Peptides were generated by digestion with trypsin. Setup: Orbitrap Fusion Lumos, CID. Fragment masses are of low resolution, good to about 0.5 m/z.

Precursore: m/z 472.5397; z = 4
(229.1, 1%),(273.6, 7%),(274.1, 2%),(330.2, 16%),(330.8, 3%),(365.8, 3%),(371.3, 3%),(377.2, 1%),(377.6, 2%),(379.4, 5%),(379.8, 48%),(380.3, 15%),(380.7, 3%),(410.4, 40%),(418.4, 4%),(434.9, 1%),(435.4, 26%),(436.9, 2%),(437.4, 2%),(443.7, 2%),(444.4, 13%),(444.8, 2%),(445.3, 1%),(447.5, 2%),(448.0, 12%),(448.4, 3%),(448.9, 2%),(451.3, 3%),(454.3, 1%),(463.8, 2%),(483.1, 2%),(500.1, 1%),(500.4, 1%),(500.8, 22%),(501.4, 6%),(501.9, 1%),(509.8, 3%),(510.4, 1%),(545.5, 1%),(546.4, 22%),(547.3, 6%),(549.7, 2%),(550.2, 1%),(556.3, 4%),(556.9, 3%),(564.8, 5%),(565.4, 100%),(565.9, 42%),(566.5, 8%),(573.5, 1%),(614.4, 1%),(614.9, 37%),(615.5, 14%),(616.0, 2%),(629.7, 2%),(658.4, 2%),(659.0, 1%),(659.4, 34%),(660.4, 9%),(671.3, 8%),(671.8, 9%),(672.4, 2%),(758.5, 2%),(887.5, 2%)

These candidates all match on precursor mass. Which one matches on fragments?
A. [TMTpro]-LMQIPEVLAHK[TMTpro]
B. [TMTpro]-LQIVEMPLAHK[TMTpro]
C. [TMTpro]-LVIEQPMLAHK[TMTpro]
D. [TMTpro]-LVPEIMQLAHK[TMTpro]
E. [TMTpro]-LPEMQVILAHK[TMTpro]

B, peptide [TMTpro]-LQIVEMPLAHK[TMTpro]. In terms of matched b and y ions, the counts are 7 for A, 15 for B, 9 for C, 5 for D and 7 for E.

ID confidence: 0.99
Peak identities:
330.2	y3²⁺ or b3²⁺
379.8	b4²⁺
410.4	y8³⁺
418.4	b1
435.4	y5²⁺ or b5-H2O²⁺
444.4	b5²⁺
448.0	y9³⁺
451.3	y1
500.8	y6²⁺ or b6-H2O²⁺
509.8	b6²⁺
546.4	b2
547.3	b2 13C
565.4	y7²⁺
614.9	y8²⁺ or b8²⁺
659.4	y3 or b3
671.8	y9²⁺
758.5	b4